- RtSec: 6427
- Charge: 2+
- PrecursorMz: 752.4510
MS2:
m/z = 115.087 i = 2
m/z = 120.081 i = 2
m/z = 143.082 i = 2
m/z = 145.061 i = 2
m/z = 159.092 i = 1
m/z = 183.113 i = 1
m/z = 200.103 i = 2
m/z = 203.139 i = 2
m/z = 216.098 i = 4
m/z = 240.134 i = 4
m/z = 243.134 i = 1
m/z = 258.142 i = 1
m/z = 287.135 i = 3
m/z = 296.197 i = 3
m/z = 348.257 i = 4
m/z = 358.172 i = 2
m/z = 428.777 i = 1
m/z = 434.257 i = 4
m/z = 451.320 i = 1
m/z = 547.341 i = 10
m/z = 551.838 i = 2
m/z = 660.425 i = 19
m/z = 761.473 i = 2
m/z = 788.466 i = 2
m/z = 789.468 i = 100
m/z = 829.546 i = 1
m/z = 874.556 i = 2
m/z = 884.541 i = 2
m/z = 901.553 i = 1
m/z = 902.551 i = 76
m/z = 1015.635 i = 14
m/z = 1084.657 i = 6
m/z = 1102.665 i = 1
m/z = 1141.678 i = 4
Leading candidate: (tmtpro)-ELIEIISGAAAL [very high]
Molecular formula: C62[13C]7H119N13[15N]2O21
Theoretical neutral mass: 1502.8881 Da
Precursor mass error: -0.4 ppm
Share of listed intensity explained: 90%
Bonds covered: 8 of 11
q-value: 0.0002
Stretches of unproven order: G8-A10, A11-L12
Peak identities:
int AA-28: 115.087
int AA: 143.082
int SG: 145.061
int GAA: 200.103
y2: 203.139
int SGA: 216.098
int IE: 243.134
int SGAA: 287.135
b1: 434.257
b2: 547.341
b3: 660.425
a4: 761.473
b4: 789.468
a5: 874.556
b5-18: 884.541
b5: 902.551
b6: 1015.635
b7-18: 1084.657
b7: 1102.665
b8-18: 1141.678

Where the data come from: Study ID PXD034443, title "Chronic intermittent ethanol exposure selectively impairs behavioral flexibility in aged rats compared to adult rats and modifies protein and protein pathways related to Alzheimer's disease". The sample under study is from Rattus norvegicus. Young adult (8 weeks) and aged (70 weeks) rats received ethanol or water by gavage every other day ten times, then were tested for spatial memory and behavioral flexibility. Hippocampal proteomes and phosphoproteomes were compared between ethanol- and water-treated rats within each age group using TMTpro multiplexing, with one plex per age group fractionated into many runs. The protease here was trypsin. Which instrument? Q Exactive HF.